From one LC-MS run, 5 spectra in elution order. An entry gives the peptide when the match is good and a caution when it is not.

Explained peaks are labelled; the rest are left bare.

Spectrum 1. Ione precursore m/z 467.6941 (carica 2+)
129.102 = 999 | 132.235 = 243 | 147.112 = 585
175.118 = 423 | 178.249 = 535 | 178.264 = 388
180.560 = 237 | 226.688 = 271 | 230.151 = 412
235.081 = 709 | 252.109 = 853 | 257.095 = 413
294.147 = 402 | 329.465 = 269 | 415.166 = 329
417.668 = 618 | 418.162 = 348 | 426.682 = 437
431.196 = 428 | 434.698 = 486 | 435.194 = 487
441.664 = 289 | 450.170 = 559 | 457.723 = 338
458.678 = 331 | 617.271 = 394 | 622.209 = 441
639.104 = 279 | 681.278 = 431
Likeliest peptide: unknown
Precursor neutral mass: 933.374 Da

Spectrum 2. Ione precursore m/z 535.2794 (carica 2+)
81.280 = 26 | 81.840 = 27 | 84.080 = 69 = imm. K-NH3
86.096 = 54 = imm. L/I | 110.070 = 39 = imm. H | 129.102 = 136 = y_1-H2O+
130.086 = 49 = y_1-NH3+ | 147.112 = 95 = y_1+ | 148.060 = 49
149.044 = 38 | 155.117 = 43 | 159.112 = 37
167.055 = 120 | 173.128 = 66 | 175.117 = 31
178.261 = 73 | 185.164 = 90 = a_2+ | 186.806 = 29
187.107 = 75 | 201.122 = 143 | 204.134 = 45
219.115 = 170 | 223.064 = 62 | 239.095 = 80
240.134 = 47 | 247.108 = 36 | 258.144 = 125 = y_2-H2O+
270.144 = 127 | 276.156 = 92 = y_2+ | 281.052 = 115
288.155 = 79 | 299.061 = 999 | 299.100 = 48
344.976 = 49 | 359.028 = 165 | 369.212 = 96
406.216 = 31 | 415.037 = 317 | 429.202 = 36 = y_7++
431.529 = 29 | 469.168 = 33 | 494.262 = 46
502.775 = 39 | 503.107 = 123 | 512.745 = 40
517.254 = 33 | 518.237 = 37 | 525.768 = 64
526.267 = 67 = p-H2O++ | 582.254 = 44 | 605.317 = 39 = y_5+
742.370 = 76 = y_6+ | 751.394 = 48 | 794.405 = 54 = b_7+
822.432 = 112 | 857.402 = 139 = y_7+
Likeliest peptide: VIDHTLDEK
Match probability: 85%
Modifications: none; Monoisotopic mass: 1068.5451 Da; Matched intensity: 23%; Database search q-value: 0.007; Precursor neutral mass: 1068.544 Da; Order taken from the database: V1-I2, T5-D7

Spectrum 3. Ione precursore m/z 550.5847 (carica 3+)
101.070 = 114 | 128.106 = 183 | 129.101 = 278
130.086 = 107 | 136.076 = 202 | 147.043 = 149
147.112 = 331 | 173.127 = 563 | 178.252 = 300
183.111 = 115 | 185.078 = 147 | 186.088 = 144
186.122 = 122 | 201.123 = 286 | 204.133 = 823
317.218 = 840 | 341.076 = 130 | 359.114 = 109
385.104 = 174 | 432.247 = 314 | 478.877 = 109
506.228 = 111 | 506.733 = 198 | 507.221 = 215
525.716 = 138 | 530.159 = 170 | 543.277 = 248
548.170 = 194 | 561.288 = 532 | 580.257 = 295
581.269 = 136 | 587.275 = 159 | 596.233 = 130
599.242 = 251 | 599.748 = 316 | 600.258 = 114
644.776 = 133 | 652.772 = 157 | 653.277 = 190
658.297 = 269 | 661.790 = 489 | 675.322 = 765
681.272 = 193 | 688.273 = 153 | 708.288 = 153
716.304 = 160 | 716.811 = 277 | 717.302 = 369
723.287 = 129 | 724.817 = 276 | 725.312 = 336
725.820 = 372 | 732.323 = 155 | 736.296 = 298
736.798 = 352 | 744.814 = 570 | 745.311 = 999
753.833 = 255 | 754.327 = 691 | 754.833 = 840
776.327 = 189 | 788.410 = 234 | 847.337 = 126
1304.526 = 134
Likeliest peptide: unknown
Precursor neutral mass: 1648.732 Da

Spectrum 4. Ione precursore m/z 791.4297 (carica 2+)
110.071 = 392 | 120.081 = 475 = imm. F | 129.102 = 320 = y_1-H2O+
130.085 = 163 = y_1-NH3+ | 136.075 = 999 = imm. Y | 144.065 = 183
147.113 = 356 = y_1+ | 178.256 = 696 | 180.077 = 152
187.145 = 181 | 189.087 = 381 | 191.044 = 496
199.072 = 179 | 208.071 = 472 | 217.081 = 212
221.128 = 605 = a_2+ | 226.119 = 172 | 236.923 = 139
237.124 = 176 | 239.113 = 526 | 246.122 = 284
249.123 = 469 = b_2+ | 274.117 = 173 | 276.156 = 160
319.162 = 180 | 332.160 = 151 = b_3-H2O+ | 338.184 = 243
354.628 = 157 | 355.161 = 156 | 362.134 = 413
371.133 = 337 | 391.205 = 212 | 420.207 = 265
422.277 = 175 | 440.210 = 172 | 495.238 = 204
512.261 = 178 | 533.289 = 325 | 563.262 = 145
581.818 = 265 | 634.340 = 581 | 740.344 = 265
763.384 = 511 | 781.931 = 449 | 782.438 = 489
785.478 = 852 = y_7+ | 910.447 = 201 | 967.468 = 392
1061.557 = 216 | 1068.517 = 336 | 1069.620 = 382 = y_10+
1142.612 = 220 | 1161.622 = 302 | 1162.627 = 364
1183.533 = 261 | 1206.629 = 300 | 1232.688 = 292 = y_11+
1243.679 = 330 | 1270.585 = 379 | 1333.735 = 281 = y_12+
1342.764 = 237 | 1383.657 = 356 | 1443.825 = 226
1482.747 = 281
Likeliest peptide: TFTYGNLPLVDTLK
Match probability: 90%
Modifications: none; Monoisotopic mass: 1580.8450 Da; Matched intensity: 26%; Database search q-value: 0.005; Precursor neutral mass: 1580.845 Da; Order taken from the database: T1-F2, G5-L7, P8-L13
Probable second peptide in the scan: DTYVQFHVLSDTGFETLTGDK, charge 3, m/z 791.71; its peaks: b_2+ 217.081, y_3+ 319.162, y_4+ 420.207, y_5+ 533.289, y_6+ 634.340, y_7+ 763.384, y_8+ 910.447, y_9+ 967.468, y_10+ 1068.517, y_12+ 1270.585, y_13+ 1383.657

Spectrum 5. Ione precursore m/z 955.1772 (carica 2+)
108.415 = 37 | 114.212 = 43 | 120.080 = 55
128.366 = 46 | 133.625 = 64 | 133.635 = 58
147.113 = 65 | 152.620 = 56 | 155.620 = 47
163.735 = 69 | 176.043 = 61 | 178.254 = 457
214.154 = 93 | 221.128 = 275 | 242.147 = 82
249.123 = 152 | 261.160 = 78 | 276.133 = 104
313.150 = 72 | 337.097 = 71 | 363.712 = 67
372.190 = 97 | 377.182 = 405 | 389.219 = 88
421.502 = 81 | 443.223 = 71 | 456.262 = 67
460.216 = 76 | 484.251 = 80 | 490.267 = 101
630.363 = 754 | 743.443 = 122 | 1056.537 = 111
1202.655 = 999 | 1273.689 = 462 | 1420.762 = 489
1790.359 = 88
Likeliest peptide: unidentified
Precursor neutral mass: 1908.340 Da

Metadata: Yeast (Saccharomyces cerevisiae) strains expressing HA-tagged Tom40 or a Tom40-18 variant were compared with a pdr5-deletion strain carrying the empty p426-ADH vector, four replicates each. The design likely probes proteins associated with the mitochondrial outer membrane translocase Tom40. Recorded for this sample: organism: Saccharomyces cerevisiae. Peptides were produced with trypsin as the protease. Fragmentation = HCD.